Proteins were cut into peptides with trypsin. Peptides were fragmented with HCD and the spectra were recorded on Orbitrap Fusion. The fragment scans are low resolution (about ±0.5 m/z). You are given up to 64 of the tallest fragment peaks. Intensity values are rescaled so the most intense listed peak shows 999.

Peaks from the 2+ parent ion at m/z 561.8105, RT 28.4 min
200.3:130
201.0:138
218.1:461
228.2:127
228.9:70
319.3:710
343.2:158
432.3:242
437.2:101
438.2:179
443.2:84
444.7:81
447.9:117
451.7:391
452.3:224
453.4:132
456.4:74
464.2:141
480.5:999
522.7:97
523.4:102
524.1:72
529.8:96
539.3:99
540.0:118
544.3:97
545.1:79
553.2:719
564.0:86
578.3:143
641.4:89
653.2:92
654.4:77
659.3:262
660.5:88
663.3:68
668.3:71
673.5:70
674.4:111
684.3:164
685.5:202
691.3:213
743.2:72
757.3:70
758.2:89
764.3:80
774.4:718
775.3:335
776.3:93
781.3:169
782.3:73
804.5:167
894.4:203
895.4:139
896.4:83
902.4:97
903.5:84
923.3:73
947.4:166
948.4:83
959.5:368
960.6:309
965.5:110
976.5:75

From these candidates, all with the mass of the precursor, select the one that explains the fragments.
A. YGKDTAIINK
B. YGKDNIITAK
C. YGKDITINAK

B
How many b and y ions does each candidate match? 8 for A, 16 for B and 10 for C.

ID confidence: firm
Identified fragments: 218.1 y2; 319.3 y3; 432.3 y4; 451.7 y8^2; 464.2 b4; 480.5 y9^2; 553.2 p-18^2; 578.3 b5; 641.4 y6-18; 659.3 y6; 660.5 y6+i; 663.3 a6; 673.5 b6-18; 691.3 b6; 774.4 y7; 775.3 y7+i; 804.5 b7; 902.4 y8; 959.5 y9; 976.5 b9